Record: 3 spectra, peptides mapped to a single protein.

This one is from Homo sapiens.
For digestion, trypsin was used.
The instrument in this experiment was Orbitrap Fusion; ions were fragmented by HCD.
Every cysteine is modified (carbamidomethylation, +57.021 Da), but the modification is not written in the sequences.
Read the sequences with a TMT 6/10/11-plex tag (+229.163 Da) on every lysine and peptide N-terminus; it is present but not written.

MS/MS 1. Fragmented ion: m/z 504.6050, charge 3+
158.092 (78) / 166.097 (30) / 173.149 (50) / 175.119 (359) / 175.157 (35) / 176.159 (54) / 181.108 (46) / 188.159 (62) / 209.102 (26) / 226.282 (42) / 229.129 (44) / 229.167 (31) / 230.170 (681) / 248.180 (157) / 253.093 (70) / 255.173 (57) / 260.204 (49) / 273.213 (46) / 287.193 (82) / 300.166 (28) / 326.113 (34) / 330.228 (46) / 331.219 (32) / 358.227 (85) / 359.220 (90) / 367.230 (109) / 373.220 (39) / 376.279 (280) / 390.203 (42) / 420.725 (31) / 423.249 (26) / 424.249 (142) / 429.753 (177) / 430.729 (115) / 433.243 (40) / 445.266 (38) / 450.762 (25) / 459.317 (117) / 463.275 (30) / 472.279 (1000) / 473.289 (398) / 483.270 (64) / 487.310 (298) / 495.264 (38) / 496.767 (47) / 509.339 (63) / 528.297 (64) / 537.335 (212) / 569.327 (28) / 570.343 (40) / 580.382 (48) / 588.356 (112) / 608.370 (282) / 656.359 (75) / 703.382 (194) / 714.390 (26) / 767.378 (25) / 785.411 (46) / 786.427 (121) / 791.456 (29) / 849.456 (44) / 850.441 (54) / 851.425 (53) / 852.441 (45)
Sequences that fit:
#1 HGLAHDEM(ox)K (confidence 99%)
Annotation: cleaved tag (230.170), b1 (367.230), b5^2 (373.220), y1 (376.279), b2 (424.249), b6^2 (430.729), prec-64^3 (483.270), a3 (509.339), b3 (537.335), y3-64 (588.356), b4 (608.370), y4-64 (703.382), y4 (767.378)

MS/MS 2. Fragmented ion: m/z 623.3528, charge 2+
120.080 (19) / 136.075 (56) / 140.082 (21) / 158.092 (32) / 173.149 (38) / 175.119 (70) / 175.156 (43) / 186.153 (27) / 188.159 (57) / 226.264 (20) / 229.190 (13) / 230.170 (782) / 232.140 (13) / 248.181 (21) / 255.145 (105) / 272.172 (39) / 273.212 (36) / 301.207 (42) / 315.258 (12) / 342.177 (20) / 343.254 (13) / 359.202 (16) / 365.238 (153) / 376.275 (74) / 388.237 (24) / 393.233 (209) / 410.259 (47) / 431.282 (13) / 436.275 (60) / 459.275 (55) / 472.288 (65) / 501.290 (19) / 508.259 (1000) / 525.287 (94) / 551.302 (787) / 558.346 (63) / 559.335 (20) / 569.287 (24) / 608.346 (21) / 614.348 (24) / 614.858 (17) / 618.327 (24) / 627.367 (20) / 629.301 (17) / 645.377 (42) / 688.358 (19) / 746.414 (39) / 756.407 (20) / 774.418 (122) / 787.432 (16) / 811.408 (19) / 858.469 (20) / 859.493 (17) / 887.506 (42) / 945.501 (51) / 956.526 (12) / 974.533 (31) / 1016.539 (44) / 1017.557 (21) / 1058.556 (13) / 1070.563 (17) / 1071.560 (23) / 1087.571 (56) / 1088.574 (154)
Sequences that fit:
#1 ASAVSELSPR (confidence 99%)
Annotation: y1-17 (158.092), y1 (175.119), cleaved tag (230.170), y2-17 (255.145), y2 (272.172), a1 (273.212), b1 (301.207), y3-17 (342.177), y3 (359.202), b2 (388.237), a3 (431.282), b3 (459.275), y4 (472.288), b4 (558.346), prec-18^2 (614.348), b5-18 (627.367), b5 (645.377), y6 (688.358), b6-18 (756.407), b6 (774.418), y7 (787.432), y8 (858.469), b7 (887.506), y9 (945.501), b8-18 (956.526), b8 (974.533)

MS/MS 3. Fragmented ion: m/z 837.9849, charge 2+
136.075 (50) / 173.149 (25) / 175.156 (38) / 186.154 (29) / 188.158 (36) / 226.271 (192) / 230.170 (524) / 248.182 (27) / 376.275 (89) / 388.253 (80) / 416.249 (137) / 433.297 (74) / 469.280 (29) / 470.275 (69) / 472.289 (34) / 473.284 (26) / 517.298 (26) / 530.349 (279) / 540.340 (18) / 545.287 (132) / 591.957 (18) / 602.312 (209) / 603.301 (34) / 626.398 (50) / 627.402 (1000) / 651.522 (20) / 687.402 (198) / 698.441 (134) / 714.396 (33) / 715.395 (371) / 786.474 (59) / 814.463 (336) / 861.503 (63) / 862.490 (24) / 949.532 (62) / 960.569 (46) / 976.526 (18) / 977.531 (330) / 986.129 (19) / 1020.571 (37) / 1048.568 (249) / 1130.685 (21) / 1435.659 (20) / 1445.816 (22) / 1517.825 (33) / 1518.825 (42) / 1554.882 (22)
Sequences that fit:
#1 WEGLVYAPPGK (confidence 99%)
Annotation: Imm-Y (136.075), cleaved tag (230.170), y1 (376.275), a1 (388.253), b1 (416.249), y2 (433.297), a2 (517.298), y3 (530.349), b2 (545.287), b3 (602.312), y4 (627.402), a4 (687.402), y5 (698.441), b4 (715.395), a5 (786.474), b5 (814.463), y6 (861.503), a6 (949.532), y7 (960.569), b6 (977.531), a7 (1020.571), b7 (1048.568), y9 (1130.685)

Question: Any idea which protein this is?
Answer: Thyroid hormone receptor-associated protein 3 (THRAP3, Q9Y2W1).

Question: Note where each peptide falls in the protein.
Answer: ASAVSELSPR (236-245), WEGLVYAPPGK (471-481), HGLAHDEMK (689-697).

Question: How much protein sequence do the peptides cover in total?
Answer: 30 of 955 residues covered (3%).